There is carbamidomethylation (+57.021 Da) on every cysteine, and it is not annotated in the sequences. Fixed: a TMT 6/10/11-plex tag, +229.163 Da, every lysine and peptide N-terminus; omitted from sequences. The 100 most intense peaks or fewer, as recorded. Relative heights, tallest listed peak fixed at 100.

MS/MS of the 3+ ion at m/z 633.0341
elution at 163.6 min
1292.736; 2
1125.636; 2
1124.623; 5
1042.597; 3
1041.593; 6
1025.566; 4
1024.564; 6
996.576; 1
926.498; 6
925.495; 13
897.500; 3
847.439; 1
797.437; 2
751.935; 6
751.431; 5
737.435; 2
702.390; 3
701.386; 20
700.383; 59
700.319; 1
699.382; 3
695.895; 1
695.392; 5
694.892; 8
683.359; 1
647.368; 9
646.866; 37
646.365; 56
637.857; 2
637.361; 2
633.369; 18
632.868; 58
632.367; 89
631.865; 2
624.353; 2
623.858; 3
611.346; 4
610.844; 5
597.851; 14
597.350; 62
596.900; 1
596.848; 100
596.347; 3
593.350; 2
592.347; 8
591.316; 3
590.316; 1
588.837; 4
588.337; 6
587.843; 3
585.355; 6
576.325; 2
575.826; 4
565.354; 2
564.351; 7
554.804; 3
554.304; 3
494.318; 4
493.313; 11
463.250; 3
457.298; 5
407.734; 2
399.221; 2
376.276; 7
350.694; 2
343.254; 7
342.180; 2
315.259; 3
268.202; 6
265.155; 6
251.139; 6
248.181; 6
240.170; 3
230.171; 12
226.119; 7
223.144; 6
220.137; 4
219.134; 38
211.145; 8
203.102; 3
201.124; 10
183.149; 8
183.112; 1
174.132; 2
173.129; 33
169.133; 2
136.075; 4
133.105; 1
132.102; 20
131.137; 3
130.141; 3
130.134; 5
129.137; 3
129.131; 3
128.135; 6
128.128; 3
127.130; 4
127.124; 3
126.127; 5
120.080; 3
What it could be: {"INQDPQVM(ox)LAPLISI": "moderate", "INQDPQVMLAP(ox)LISI": "very weak"}
These differ only in where the modification sits.
Protein: Phosphoglucomutase-1 (PGM1, P36871)
Organism: Homo sapiens
Assigned peaks, taking the likeliest candidate: 126.127 tag reporter, 127.124 tag reporter, 127.130 tag reporter, 128.128 tag reporter, 128.135 tag reporter, 129.131 tag reporter, 129.137 tag reporter, 130.134 tag reporter, 130.141 tag reporter, 131.137 tag reporter, 132.102 y(1), 133.105 y(1) isotope, 201.124 y(2)-18, 219.134 y(2), 220.137 y(2) isotope, 230.171 cleaved tag, 315.259 a(1), 343.254 b(1), 457.298 b(2), 585.355 b(3), 683.359 b(4)-17, 700.383 b(4), 701.386 b(4) isotope, 702.390 b(4) 2nd isotope, 797.437 b(5), 897.500 a(6), 925.495 b(6), 926.498 b(6) isotope, 1024.564 b(7), 1025.566 b(7) isotope

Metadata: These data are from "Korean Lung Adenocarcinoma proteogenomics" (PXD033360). The sample is from Homo sapiens. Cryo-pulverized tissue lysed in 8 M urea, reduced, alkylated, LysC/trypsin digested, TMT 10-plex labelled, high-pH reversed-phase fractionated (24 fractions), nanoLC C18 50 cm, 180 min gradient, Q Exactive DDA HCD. Sample conditions: material: lung tissue; clinical group: never-smoker lung adenocarcinoma without EGFR or ALK alteration; extract: tryptic peptides, high-pH reversed-phase fraction, global proteome; fraction: 10. Proteins were cut into peptides with trypsin. Note that the data were acquired on Q Exactive with HCD fragmentation.